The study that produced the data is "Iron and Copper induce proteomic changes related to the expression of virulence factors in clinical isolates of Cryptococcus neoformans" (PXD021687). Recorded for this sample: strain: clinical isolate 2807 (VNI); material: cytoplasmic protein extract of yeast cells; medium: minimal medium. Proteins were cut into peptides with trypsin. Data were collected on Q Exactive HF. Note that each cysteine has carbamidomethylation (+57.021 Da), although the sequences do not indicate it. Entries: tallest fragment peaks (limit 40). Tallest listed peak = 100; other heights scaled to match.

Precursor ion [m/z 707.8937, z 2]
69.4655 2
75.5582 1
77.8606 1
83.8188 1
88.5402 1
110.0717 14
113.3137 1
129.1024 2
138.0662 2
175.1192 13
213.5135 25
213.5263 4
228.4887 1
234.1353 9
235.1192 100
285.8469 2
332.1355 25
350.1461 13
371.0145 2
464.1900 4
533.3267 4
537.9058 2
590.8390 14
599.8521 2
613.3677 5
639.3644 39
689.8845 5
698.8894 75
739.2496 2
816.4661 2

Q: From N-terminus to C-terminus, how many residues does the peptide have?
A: Peptide length = 13 residues.

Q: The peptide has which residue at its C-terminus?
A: Residue: arginine (R).

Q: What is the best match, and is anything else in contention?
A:
  HPDGGPLKPVLER | 99%

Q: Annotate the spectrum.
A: b2 = 235.1192; precursor-H2O^2 = 698.8894; y12^2 = 639.3644; b3-H2O = 332.1355; immonium H = 110.0717; y11^2 = 590.8390; y1 = 175.1192; b3 = 350.1461; y5 = 613.3677; b5 = 464.1900; y10^2 = 533.3267

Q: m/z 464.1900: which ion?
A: The peak at m/z 464.1900 is b5: the first 5 residues (HPDGG), charge 1+.

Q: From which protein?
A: Aldose reductase (CNAG_02722, J9VHS0), residues 204 to 216.